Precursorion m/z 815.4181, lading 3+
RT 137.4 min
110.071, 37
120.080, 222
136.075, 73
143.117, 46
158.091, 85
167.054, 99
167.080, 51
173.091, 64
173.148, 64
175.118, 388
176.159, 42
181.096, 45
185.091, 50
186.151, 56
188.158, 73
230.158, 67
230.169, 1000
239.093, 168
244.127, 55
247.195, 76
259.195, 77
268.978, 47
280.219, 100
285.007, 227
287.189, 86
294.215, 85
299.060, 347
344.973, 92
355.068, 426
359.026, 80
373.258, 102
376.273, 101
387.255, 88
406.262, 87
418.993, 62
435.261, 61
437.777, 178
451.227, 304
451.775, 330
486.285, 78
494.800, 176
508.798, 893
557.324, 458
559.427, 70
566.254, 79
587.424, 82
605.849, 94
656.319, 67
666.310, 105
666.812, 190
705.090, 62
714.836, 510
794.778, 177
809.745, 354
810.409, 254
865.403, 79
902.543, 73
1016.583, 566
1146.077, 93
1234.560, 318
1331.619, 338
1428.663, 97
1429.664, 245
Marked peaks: y1 +R at 175.118, y3 +FE at 451.227, y4 +D at 566.254, y7 +GLE at 865.403, y11 at 1234.560, y12 +P at 1331.619, y12 2+ at 666.310, y13 +P at 1428.663, y13 2+ at 714.836, b1 +[TMT6plex]-K[TMT6plex] at 587.424, b1 2+ at 294.215, b2 2+ +W at 387.255, b3 +E at 902.543, b3 2+ at 451.775, b4 +N at 1016.583, b4 2+ at 508.798, b5 2+ +P at 557.324, b6 2+ +P at 605.849, y1-NH3 at 158.091, a1 at 559.427, precursor-NH3 3+ at 809.745, internal PS-H2O at 167.080, internal PS at 185.091, Imm-F at 120.080, whole tag at 230.169
ID: [TMT6plex]-K[TMT6plex]WENPPPSNAGLEDFER 99%
Monoisotopic mass: 2443.2538 Da
Mass error: -8.7 ppm
Bonds covered: 10 of 16
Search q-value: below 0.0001
Measured neutral mass: 2443.232 Da

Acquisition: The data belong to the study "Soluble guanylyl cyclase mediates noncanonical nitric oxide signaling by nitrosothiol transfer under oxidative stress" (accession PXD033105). Organisms in this study: Mus musculus and Rattus norvegicus. For digestion, trypsin was used. Analysis was carried out on Q Exactive HF.